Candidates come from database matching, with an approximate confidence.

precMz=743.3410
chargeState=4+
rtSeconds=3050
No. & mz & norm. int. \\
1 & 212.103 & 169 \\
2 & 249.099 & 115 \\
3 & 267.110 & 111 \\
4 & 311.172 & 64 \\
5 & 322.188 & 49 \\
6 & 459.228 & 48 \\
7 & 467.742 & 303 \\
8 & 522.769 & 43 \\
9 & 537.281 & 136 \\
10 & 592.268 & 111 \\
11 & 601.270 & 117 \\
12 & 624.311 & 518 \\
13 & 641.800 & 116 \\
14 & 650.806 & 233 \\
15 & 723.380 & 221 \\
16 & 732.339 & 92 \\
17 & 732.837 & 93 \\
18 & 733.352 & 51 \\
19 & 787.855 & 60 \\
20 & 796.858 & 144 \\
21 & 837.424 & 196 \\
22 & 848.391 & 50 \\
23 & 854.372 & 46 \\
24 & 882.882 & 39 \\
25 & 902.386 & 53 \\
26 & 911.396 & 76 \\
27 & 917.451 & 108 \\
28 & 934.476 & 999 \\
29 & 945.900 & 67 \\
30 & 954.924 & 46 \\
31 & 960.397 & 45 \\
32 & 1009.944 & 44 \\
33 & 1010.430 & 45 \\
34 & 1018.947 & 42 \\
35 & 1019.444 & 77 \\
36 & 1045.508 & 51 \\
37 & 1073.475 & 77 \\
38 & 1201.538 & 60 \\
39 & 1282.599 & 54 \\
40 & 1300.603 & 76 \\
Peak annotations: {"y2+ +FR": 322.188, "y4+ +SQ": 537.281, "y5+ +S": 624.311, "y6+ +V": 723.380, "y7+ +N": 837.424, "y8+ +P": 934.476, "y8++": 467.742, "b2+ +EH": 267.110, "b8+": 960.397, "b9+ +I": 1073.475, "b10+ +Q": 1201.538, "b10++": 601.270, "b11+ +V": 1300.603, "b11++": 650.806, "b12++ +Y": 732.339, "b13++ +E": 796.858, "b14++ +N(+0.98)": 854.372, "b15++ +G": 882.882, "b16++ +G": 911.396, "b18++ +SQ": 1018.947, "y8-NH3+": 917.451, "y8-NH3++": 459.228, "y9-NH3+": 1045.508, "y9-H2O++": 522.769, "b2-H2O+": 249.099, "b10-H2O++": 592.268, "b11-H2O+": 1282.599, "b11-H2O++": 641.800, "b13-H2O++": 787.855, "b16-H2O++": 902.386, "b17-H2O++": 945.900, "b18-H2O++": 1009.944, "b18-NH3++": 1010.430, "internal-PN": 212.103, "internal-PNV": 311.172, "b12++ isotope": 732.837, "b18++ isotope": 1019.444}
Peptide matches:
#1 EHANDQQHIQVYEN(+0.98)GGSQPNVSSQFR (confidence 99%)
Modified residues: deamidation on N14
Chemical formula: C124H184N40O46
Precursor error: +2.0 ppm
Intensity explained: 97%
Bond coverage: 16 of 25
Protein: Testis-expressed protein 10 (TEX10, Q9NXF1)
Protein's organism: Homo sapiens
Measured neutral mass: 2969.335 Da

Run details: Source species: Homo sapiens. Enzymatic digestion was performed using trypsin. Fragmentation type: HCD.